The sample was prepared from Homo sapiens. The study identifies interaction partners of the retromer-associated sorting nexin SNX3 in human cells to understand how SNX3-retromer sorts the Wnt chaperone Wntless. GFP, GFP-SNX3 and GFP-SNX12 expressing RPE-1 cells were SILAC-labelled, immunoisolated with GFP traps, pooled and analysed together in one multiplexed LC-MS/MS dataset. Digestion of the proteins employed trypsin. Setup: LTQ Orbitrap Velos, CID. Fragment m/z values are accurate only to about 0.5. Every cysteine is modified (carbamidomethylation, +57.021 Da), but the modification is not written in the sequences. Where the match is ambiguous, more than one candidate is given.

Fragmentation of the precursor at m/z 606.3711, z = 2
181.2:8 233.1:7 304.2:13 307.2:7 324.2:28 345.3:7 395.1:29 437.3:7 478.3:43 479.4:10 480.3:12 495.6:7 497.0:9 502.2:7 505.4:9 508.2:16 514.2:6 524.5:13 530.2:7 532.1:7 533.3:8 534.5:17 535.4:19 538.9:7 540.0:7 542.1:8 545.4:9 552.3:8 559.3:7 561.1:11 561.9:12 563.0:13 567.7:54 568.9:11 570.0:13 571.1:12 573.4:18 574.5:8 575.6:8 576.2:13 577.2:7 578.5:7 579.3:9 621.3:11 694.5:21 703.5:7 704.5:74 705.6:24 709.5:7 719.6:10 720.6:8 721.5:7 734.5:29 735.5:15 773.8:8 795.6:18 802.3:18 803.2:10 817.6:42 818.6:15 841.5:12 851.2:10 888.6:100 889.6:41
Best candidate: YCALLLPLLK[Label:13C(6)15N(2)] (very high)
Modified residues: a heavy SILAC label on K10 | Monoisotopic mass: 1210.7239 Da | Mass error: +3.1 ppm | Explained intensity: 48% | Bond coverage: 5 of 9 | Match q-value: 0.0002 | Protein's organism: Homo sapiens | Precursor neutral mass: 1210.728 Da
Labelled peaks:
181.2 8 ?
233.1 7 ?
304.2 13 ?
307.2 7 ?
324.2 28 b2
345.3 7 ?
395.1 29 b3
437.3 7 ?
478.3 43 y4
479.4 10 y4 13C
480.3 12 a4
495.6 7 ?
497.0 9 ?
502.2 7 ?
505.4 9 ?
508.2 16 b4
514.2 6 ?
524.5 13 ?
530.2 7 ?
532.1 7 ?
533.3 8 ?
534.5 17 ?
535.4 19 ?
538.9 7 ?
540.0 7 ?
542.1 8 ?
545.4 9 ?
552.3 8 ?
559.3 7 ?
561.1 11 ?
561.9 12 ?
563.0 13 ?
567.7 54 ?
568.9 11 ?
570.0 13 ?
571.1 12 ?
573.4 18 ?
574.5 8 ?
575.6 8 ?
576.2 13 ?
577.2 7 ?
578.5 7 ?
579.3 9 ?
621.3 11 b5
694.5 21 ?
703.5 7 ?
704.5 74 y6
705.6 24 y6 13C
709.5 7 ?
719.6 10 ?
720.6 8 ?
721.5 7 ?
734.5 29 b6
735.5 15 b6 13C
773.8 8 ?
795.6 18 ?
802.3 18 ?
803.2 10 ?
817.6 42 y7
818.6 15 y7 13C
841.5 12 ?
851.2 10 ?
888.6 100 y8
889.6 41 y8 13C